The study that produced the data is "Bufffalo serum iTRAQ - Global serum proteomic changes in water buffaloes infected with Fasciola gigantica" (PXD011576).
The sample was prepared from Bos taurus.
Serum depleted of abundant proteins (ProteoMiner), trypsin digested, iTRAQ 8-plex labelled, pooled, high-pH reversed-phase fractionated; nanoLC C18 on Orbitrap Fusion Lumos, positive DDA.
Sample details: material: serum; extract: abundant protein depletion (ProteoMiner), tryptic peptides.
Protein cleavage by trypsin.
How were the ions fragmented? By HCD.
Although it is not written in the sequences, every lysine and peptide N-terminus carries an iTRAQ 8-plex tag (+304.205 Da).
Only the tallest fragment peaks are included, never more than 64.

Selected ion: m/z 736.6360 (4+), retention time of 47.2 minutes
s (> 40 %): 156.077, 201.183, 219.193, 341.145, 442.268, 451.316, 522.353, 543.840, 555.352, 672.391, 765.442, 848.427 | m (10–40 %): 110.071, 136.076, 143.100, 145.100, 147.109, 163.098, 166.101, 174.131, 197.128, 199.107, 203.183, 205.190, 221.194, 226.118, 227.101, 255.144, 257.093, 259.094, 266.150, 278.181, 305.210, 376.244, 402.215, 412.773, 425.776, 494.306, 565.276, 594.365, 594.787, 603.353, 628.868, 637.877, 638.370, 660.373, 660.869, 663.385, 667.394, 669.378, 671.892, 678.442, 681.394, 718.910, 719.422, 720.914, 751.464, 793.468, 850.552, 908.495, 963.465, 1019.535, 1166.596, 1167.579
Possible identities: {"SKYVTSSPAPEPQDPSVYFVH": "almost certain, 99%"}
Modifications: only the fixed ones; Explained intensity: 38%; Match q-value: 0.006; Neutral mass: 2942.515 Da
Fragment annotation:
- b7-H2O²⁺, 672.391
- int(PQD), 341.145
- b9²⁺, 765.442
- y1, 156.077
- b4²⁺, 543.840
- y7, 848.427
- b3²⁺, 494.306
- b7²⁺, 681.394
- cleaved tag, 305.210
- H immonium, 110.071
- b8-H2O²⁺, 720.914
- Y immonium, 136.076
- y2, 255.144
- b6²⁺, 637.877
- b6-H2O²⁺, 628.868
- y4, 565.276
- b5²⁺, 594.365
- b2²⁺, 412.773
- y3, 402.215
- int(PAP), 266.150
- y10²⁺, 594.787